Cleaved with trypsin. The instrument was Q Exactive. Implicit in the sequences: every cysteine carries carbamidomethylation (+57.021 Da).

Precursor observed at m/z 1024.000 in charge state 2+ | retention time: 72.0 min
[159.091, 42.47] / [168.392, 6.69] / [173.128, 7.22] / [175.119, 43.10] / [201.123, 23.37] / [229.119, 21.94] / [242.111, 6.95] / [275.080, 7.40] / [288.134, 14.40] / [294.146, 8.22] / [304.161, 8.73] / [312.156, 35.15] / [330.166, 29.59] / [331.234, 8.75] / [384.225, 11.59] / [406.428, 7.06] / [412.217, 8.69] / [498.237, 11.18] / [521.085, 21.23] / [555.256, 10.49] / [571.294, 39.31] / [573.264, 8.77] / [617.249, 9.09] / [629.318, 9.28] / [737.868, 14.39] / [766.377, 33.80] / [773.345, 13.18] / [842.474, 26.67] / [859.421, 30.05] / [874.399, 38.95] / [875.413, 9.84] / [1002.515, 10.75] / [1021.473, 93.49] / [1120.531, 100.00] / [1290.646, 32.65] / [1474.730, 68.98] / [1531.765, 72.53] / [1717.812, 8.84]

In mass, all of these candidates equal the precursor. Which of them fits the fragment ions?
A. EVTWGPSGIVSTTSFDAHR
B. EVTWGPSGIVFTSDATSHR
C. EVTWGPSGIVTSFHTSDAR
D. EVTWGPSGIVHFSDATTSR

B
Per candidate, the matched b and y ions number 14 for A, 16 for B, 13 for C and 13 for D.

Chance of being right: 0.98
Peak labels:
- y10, 1120.531
- y9, 1021.473
- y15, 1531.765
- y14, 1474.730
- y1, 175.119
- W immonium, 159.091
- y5, 571.294
- y8, 874.399
- b3-H2O, 312.156
- y15²⁺, 766.377
- y12, 1290.646
- y16²⁺, 859.421
- b3, 330.166
- a2, 201.123
- b2, 229.119
- internal TW, 288.134
- y14²⁺, 737.868
- y7, 773.345
- b4-H2O, 498.237
- b5-H2O, 555.256
- y16, 1717.812
- b5, 573.264